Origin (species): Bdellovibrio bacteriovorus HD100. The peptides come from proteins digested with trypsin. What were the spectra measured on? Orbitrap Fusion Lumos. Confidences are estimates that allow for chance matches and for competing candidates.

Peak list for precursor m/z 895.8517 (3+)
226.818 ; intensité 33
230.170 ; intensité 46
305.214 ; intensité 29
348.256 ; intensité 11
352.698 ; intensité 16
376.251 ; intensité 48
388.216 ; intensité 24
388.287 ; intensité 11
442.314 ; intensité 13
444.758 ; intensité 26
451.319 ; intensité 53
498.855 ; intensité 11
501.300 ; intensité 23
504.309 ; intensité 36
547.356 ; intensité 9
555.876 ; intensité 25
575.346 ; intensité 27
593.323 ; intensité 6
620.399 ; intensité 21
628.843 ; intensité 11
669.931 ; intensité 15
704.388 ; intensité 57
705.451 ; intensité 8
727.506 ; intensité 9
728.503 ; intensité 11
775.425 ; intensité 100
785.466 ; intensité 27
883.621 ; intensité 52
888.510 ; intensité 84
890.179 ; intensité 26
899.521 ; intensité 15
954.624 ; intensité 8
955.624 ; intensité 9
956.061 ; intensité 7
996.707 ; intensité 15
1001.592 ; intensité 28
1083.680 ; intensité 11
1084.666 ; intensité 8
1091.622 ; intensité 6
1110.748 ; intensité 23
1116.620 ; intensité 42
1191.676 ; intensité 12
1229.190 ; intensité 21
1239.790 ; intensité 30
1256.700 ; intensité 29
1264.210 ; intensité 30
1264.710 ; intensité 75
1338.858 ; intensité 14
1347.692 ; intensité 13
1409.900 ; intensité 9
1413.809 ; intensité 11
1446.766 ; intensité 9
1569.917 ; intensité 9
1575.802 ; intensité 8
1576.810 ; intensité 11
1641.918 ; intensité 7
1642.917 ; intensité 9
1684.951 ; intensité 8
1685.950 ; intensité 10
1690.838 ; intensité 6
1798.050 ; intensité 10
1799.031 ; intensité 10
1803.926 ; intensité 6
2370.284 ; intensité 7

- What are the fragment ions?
  305.214,whole tag
348.256,a1
376.251,b1
442.314,y2++
451.319,y1
498.855,y3++
504.309,b2
547.356,a3
555.876,y4++
575.346,b3
620.399,y5++
669.931,y6++
704.388,b4
705.451,y7++
775.425,b5
785.466,y8++
883.621,y2
888.510,b6
890.179,parent-NH3+++
899.521,y10++
956.061,y11++
996.707,y3
1001.592,b7
1091.622,y14++
1110.748,y4
1116.620,b8
1239.790,y5
1338.858,y6
1347.692,b10
1409.900,y7
1446.766,b11
1569.917,y8
1575.802,b12
1576.810,b12 isotope
1684.951,y9
1685.950,y9 isotope
1798.050,y10

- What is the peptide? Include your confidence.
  {"[+304.2071]-AQAEAILDC[+57.0215]AVENIK[+304.2071]K[+304.2071]": 0.99}

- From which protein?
  Putative DNA-binding protein HU-beta (Bd3382, Q6MI01), residues 19 to 34.

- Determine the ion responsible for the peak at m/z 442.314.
  The peak at m/z 442.314 belongs to y2++, i.e. the last 2 residues (KK), charge 2+.